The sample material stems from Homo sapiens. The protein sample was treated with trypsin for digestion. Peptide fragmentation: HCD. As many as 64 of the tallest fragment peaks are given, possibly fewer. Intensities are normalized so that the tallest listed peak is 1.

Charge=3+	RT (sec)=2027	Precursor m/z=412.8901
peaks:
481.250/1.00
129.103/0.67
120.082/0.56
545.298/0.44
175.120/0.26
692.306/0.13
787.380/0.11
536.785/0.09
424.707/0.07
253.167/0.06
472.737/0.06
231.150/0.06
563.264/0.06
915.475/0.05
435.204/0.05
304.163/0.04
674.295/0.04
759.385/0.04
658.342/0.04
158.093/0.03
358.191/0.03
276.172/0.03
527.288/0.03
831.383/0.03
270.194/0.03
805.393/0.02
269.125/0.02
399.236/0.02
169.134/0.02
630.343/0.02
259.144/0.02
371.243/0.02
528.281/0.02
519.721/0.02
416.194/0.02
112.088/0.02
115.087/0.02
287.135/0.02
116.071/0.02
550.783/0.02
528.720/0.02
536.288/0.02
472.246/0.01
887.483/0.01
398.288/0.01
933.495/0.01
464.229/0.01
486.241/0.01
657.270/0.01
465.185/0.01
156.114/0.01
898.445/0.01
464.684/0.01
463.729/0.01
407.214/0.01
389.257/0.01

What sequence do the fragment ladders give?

The precursor m/z of 412.8901 at charge 3+ translates to a neutral mass of 1235.648 Da.

y ions: C-terminus first, starting mass water plus a proton (19.018):
y1 175.120: +156.102 = R
y2 304.163: +129.043 = E
y3 435.204: +131.041 = M
y4 563.264: +128.060 = Q
y5 692.306: +129.042 = E
Gap from the last y ion to MH+: 544.35 = a gap of unknown composition

b series, read from the N-terminus, beginning at a proton (1.007):
b2 276.172: +275.165 = a gap that could be F + K
b3 389.257: +113.085 = L/I
b? 933.495: +544.238 = a gap of unknown composition
From the last b ion to the whole peptide (MH+ - H2O): 285.15 = a gap that could be E + R, or V + W

Across the two ladders, b 389.257 to the complement of y 692.306: 156.10 = R

The steps fix [275.165]LREQMER, where a mass stands for residues that they leave open. L = Leu or Ile.

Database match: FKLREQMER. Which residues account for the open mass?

The gap of 275.165 is FK, calculated 275.163.
The peptide's calculated mass is 1235.644 Da.

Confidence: very strong, 99%
Fragment ions: imm R-NH3 at 112.088, imm F at 120.082, y1-NH3+ at 158.093, y1+ at 175.120, b2-NH3+ at 259.144, internal-LR at 270.194, b2+ at 276.172, y2-NH3+ at 287.135, y2+ at 304.163, b3-H2O+ at 371.243, b3+ at 389.257, internal-KLR at 398.288, internal-LRE at 399.236, precursor-NH3+++ at 407.214, y6-NH3++ at 416.194, y6++ at 424.707, y3+ at 435.204, y7-H2O++ at 472.246, y7-NH3++ at 472.737, y7++ at 481.250, y8-H2O++ at 536.288, y8-NH3++ at 536.785, y8++ at 545.298, y4+ at 563.264, y5-H2O+ at 674.295, y5+ at 692.306, y6-NH3+ at 831.383, b7+ at 933.495